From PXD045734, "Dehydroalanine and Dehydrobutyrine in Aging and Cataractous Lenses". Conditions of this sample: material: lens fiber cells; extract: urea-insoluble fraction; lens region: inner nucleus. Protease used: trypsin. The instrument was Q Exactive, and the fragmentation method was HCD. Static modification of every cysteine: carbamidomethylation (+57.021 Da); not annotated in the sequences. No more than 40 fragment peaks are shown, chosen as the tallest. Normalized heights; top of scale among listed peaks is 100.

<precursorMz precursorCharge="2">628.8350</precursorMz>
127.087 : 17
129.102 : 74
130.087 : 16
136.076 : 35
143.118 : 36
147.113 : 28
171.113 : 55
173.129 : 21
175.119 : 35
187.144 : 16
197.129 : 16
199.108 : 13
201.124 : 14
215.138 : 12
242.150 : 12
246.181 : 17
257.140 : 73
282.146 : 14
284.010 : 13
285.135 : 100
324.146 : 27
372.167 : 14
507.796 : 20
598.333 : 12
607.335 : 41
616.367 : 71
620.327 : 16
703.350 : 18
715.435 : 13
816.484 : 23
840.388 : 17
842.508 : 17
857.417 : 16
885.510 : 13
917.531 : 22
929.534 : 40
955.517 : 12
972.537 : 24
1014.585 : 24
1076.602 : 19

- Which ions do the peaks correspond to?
  - 147.113: y1
- 246.181: y2
- 885.510: y7
- 972.537: y8
- 285.135: b2
- 372.167: b3
- 840.388: b7
- 129.102: y1-H2O
- 130.087: y1-NH3
- 955.517: y8-NH3
- 257.140: a2
- 620.327: precursor-NH3++

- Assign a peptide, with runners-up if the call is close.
  - HFSPEELK(carb)VK (high)

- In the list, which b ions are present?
  b2, b3 and b7.

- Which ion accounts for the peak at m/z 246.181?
  Identity of m/z 246.181: y2 - the last 2 residues (VK), charge 1+.